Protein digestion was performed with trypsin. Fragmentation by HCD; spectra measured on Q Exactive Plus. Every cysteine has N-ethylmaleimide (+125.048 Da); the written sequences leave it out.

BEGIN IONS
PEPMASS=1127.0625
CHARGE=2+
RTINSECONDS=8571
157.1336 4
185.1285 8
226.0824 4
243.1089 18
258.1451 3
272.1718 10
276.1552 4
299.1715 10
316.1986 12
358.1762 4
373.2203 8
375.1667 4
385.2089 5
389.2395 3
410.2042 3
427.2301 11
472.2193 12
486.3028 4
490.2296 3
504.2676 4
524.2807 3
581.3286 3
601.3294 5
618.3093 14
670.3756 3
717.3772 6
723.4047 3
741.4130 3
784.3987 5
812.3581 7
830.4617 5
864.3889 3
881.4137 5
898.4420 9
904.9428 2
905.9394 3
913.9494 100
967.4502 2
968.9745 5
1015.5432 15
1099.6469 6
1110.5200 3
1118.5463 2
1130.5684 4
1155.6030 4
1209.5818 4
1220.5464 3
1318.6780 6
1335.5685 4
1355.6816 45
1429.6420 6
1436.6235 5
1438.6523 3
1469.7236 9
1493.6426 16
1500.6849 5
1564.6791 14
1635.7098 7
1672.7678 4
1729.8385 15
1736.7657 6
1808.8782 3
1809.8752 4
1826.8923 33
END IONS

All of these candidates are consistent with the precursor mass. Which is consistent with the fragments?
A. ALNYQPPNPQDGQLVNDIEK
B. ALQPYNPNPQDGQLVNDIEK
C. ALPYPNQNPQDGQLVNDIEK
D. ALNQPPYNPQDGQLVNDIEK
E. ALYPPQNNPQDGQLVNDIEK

Answer: D

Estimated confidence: 99%
Peak identities: 157.13 a2, 185.13 b2, 243.11 internal-NQ, 258.15 y2-H2O, 276.16 y2, 299.17 b3, 358.18 internal-PPY, 375.17 internal-PYN, 389.24 y3, 410.20 b4-NH3, 427.23 b4, 472.22 internal-PPYN, 504.27 y4, 524.28 b5, 618.31 y5, 717.38 y6, 784.40 b7, 830.46 y7, 881.41 b8-NH3, 898.44 b8, 904.94 y16-H2O^2, 913.95 y16^2, 968.97 y17-H2O^2, 1015.54 y9, 1118.55 parent-NH3^2, 1130.57 y10, 1355.68 y12, 1469.72 y13, 1729.84 y15, 1808.88 y16-H2O, 1809.88 y16-NH3, 1826.89 y16